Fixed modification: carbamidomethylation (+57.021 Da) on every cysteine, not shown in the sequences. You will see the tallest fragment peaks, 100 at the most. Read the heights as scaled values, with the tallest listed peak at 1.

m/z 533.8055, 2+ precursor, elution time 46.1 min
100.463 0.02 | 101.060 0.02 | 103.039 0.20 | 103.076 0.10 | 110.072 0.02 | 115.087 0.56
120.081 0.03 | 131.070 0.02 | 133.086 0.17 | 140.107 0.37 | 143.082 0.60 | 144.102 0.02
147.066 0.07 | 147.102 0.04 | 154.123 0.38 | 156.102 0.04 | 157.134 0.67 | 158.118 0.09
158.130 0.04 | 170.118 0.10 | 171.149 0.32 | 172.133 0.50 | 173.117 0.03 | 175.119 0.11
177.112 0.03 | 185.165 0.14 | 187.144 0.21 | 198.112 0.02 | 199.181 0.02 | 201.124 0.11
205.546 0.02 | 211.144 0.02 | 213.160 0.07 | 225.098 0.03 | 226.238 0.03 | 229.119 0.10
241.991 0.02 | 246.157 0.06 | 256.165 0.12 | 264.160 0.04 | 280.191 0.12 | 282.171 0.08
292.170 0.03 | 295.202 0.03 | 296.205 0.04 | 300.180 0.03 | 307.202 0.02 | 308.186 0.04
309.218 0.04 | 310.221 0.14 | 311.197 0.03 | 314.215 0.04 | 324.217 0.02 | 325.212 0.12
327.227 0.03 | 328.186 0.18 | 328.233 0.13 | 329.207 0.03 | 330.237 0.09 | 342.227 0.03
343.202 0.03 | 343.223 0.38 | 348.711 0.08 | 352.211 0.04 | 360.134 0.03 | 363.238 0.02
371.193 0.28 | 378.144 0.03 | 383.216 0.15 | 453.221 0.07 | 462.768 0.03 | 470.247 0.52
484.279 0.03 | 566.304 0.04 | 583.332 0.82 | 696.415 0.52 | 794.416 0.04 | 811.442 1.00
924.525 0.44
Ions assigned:
y_1	175.12
y_2	246.16
y_3	383.22
y_4	470.25
y_5	583.33
y_5^2	292.17
y_6	696.42
y_6^2	348.71
y_7	811.44
y_8	924.53
y_8^2	462.77
b_1	143.08
b_2	256.17
b_3	371.19
b_4	484.28
y_4-NH3	453.22
y_5-NH3	566.30
y_7-NH3	794.42
a_1	115.09
a_3	343.20
internal IS	201.12
internal SH	225.10
internal LD	229.12
imm. H	110.07
Assignment: [+43.0058]-VLDIISHAR, probability 85%; or something else, probability 15%
Explained intensity: 51% | Backbone bonds with an ion: 8 of 8 | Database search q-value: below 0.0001 | Source protein: Large ribosomal subunit protein mL37 (Mrpl37, Q921S7) | Measured neutral mass: 1065.596 Da | Residues whose order the peaks leave open: none

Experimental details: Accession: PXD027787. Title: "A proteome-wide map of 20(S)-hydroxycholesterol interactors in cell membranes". The material is from Mus musculus. Enzyme used for proteolysis: trypsin. Tandem mass spectra were obtained by HCD.